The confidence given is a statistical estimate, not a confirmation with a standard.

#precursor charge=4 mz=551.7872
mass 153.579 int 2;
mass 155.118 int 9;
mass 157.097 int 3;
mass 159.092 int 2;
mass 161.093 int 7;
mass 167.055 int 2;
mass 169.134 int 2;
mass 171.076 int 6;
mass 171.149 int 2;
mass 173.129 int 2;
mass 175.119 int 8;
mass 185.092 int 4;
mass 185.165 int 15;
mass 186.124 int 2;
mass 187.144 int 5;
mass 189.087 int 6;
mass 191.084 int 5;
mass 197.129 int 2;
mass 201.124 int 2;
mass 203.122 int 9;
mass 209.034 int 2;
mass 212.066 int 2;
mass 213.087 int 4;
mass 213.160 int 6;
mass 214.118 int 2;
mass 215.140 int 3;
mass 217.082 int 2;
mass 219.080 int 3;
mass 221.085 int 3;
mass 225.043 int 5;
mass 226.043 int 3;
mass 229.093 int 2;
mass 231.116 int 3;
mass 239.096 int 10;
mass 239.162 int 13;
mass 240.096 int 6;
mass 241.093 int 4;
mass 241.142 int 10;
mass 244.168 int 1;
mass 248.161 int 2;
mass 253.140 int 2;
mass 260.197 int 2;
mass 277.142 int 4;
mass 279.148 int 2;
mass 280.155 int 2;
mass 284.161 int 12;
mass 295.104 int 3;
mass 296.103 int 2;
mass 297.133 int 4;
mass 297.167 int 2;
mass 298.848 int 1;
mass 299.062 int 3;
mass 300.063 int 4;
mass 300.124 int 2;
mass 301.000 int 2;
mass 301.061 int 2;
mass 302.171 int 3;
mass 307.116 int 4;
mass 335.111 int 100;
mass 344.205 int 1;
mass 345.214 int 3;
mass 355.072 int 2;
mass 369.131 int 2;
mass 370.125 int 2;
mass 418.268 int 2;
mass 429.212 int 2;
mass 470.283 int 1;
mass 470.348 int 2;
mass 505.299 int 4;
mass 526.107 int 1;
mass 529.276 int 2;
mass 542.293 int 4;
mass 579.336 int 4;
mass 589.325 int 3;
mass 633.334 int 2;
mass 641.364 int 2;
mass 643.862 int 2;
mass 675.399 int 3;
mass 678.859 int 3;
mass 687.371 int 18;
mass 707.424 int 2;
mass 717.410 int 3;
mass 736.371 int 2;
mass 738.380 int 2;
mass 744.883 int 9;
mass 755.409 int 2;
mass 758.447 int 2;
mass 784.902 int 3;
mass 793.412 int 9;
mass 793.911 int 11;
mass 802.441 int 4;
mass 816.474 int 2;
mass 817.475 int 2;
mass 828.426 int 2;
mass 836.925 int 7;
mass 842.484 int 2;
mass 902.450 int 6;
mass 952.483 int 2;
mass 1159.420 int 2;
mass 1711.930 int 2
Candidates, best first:
#1 STLVMSPDSEFFRYLKQR	very strong, 99%
Molecular formula: C99H154N26O29S; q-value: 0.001; Species: Nitrospira moscoviensis; Precursor neutral mass: 2203.120 Da; Order not fixed by the main ion series: S1-T2, F11-R13, Y14-Q17
Marked peaks:
175.12 → y1
707.42 → y5
579.34 → y8++
643.86 → y9++
687.37 → y10++
744.88 → y11++
793.41 → y12++
529.28 → y12+++
836.93 → y13++
902.45 → y14++
189.09 → b2
302.17 → b3
678.86 → y10-NH3++
736.37 → y11-NH3++
784.90 → y12-NH3++
828.43 → y13-NH3++
171.08 → b2-H2O
284.16 → b3-H2O
161.09 → a2
793.91 → y12++ isotope

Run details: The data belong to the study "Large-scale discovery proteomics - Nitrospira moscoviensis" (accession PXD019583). The sample derives from Nitrospira moscoviensis. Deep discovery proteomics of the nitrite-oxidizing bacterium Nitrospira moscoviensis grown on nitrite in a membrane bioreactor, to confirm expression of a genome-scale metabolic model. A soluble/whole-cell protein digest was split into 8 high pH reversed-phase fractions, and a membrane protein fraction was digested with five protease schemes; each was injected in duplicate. Sample conditions: strain: M-1; genome: NZ_CP011801.1; material: cells; medium: NOB mineral salts medium with nitrite; setting: membrane bioreactor, steady state; extract: membrane protein fraction (DDM solubilised). Digestion protease: trypsin. Mass spectrometer used: Q Exactive.